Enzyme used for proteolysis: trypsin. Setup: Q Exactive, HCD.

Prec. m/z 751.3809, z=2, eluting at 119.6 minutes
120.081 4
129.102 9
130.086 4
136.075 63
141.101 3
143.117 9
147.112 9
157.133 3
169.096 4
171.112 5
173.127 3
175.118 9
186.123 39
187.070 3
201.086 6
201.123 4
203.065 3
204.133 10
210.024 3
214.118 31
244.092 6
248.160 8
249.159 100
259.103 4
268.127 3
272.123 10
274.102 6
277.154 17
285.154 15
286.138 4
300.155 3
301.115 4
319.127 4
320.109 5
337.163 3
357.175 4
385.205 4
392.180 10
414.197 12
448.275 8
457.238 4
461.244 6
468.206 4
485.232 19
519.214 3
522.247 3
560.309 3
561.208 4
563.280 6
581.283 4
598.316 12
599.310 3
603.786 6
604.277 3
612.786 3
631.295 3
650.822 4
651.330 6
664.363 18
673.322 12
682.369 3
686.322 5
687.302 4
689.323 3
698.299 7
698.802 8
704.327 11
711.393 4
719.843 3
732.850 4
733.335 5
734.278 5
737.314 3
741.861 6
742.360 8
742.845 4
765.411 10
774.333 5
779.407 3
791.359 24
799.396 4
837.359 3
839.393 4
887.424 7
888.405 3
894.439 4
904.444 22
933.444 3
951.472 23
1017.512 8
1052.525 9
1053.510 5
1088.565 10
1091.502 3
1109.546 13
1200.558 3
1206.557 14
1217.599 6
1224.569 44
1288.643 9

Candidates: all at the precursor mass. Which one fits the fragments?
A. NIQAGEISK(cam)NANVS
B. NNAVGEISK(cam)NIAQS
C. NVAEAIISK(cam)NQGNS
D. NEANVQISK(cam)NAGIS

Selected: C, NVAEAIISK(cam)NQGNS. Matched b and y fragment ions: 0 for A, 1 for B, 13 for C and 2 for D.

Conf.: good
Peak labels: 186.12 a2, 214.12 b2, 791.36 y7, 904.44 y8, 485.23 b5, 285.15 b3, 598.32 b6, 414.20 b4, 704.33 y6, 1088.57 y10, 272.12 int AEA, 1288.64 y12, 887.42 y8-NH3, 1217.60 y11, 774.33 y7-NH3, 686.32 y6-H2O, 468.21 b5-NH3, 385.21 int AEAI, 687.30 y6-NH3, 581.28 b6-NH3, 711.39 b7, 457.24 a5, 259.10 y3-H2O, 519.21 y5, 300.16 int VAE, 203.07 y2-NH3, 268.13 b3-NH3